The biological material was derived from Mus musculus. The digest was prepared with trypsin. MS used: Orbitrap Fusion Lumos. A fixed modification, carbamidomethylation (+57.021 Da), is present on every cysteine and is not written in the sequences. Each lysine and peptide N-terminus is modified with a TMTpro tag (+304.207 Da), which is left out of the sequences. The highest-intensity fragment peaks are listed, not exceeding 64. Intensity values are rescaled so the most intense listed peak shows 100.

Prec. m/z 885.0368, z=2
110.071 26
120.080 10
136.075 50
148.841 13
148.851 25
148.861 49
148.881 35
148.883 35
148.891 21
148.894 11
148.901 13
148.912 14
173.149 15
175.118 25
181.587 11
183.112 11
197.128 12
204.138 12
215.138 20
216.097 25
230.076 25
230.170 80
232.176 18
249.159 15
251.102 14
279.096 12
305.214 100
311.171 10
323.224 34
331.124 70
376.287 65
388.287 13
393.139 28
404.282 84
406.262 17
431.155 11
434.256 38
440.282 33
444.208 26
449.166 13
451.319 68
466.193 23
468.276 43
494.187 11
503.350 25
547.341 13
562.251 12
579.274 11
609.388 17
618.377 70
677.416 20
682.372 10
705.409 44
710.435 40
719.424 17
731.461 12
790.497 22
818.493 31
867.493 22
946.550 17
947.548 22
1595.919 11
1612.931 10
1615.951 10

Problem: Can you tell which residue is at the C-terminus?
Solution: Lysine, i.e. K.

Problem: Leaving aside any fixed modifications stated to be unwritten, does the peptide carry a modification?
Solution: No, none to report.

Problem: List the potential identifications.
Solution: {"VVDSLQLTGTK": "99%"}

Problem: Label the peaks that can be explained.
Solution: 305.214 tag ion, 376.287 a1, 404.282 b1, 444.208 DSLQ internal, 451.319 y1, 503.350 b2, 609.388 y3, 618.377 b3, 677.416 a4, 705.409 b4, 710.435 y4, 790.497 a5, 818.493 b5, 946.550 b6

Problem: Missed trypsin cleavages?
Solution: There are none.

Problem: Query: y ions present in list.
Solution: y1, y3 and y4.